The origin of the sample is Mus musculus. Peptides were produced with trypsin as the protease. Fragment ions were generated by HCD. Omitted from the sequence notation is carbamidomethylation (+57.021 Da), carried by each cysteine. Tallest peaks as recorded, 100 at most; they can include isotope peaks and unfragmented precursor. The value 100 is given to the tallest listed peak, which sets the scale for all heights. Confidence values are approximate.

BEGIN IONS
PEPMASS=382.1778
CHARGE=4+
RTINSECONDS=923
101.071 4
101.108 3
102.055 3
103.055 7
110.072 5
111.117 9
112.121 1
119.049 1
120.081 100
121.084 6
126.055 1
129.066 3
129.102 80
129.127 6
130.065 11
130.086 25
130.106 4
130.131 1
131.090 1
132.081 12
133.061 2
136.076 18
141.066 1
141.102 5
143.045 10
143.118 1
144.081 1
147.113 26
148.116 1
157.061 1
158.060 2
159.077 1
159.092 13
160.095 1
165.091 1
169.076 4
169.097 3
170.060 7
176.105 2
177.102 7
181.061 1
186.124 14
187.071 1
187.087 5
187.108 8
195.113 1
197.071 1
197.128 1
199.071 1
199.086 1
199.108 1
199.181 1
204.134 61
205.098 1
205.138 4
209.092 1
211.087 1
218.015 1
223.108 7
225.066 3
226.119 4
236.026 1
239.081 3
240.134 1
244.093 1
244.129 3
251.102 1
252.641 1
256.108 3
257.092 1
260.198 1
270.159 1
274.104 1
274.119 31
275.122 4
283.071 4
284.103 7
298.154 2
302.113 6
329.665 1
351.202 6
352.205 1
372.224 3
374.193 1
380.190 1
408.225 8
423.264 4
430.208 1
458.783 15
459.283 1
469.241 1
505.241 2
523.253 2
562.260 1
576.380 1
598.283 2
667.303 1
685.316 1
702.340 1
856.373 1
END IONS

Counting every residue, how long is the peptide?
13 residues.

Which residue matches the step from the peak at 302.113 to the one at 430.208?
Peak-to-peak difference 128.095; matches lysine (K), residue mass 128.095.

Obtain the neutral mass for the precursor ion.
Using (m/z − 1.00728) × 4, the mass is 1524.682 Da.

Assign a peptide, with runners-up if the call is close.
DWKDKDQSDGFGK
Confidence: secure
Also possible: none close

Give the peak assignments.
120.081 F immonium; 129.102 y1-H2O; 204.134 y2; 274.119 a2; 147.113 y1; 130.086 y1-NH3; 186.124 y2-H2O; 159.092 W immonium; 187.108 y2-NH3; 408.225 y4; 177.102 int GF-CO; 284.103 b2-H2O; 351.202 y3; 302.113 b2; 121.084 F immonium M+1; 275.122 a2 M+1; 101.071 Q immonium; 205.138 y2 M+1; 372.224 int KDK; 244.129 int KD; 101.108 K immonium; 176.105 y3^2; 505.241 y5-H2O; 523.253 y5; 244.093 int DQ; 131.090 y1-NH3 M+1; 148.116 y1 M+1; 430.208 b3; 352.205 y3 M+1; 160.095 W immonium M+1; 205.098 int GF

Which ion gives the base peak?
You are looking at F immonium at m/z 120.081, which corresponds to the immonium ion of phenylalanine.